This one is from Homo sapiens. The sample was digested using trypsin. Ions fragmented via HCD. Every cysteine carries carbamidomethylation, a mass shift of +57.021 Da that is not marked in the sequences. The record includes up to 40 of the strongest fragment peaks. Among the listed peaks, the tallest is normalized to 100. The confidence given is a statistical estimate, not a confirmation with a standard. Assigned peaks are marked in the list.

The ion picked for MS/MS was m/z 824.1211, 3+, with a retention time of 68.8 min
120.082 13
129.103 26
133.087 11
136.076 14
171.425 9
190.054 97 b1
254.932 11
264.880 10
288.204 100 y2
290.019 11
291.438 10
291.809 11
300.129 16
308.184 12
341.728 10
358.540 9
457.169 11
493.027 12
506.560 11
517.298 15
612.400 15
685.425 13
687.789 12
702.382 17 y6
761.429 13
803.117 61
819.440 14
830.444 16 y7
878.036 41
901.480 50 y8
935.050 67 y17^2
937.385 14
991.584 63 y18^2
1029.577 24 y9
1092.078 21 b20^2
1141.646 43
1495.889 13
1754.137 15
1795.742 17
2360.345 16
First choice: [Acetyl]-M[Oxidation]NGQLDLSGKLIIKAQLGEDIR - 0.90
Modifications: acetylation on the N-terminus and oxidation on M1
Calculated monoisotopic mass: 2469.3261 Da
Mass error: +6.2 ppm
Explained intensity: 47%
Backbone bonds with an ion: 8 of 21
Neutral mass: 2469.341 Da
Order not fixed by the main ion series: N2-Q4, D6-I13, L17-D20, I21-R22